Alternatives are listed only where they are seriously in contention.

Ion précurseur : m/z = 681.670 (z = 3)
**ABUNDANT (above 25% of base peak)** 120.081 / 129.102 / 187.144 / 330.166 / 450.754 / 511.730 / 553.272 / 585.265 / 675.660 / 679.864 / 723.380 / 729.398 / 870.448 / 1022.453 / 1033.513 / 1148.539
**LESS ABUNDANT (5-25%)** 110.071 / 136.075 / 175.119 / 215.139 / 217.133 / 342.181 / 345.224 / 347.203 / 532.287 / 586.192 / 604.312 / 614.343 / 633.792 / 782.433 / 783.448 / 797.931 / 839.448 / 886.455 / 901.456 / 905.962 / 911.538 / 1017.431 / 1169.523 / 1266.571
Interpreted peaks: 110.071 (immonium H), 175.119 (y1), 345.224 (y3), 450.754 (y8++), 586.192 (b5), 604.312 (y16+++), 614.343 (y11++), 675.660 (precursor-H2O+++), 679.864 (y12++), 729.398 (y13++), 797.931 (y14++), 905.962 (y16++)
Candidate: ECSEHVMLVDLGRNDLGR (confidence 0.90)
Modifications: none | Matched intensity: 29% | Bonds covered: 8 of 17 | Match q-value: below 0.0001 | Protein match: Anthranilate synthase (Amuc_1531, B2ULG5) | Protein positions: 299-316 | Measured neutral mass: 2041.988 Da

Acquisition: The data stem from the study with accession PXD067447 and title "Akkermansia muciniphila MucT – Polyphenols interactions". The specimen is from Akkermansia muciniphila ATCC BAA-835. The sample: strain: MucT (ATCC BAA-835); material: cells; medium: basal medium; treatment: vehicle control; time: 21 h. Protease used: trypsin. Recorded with HCD fragmentation (instrument: Orbitrap Exploris 480).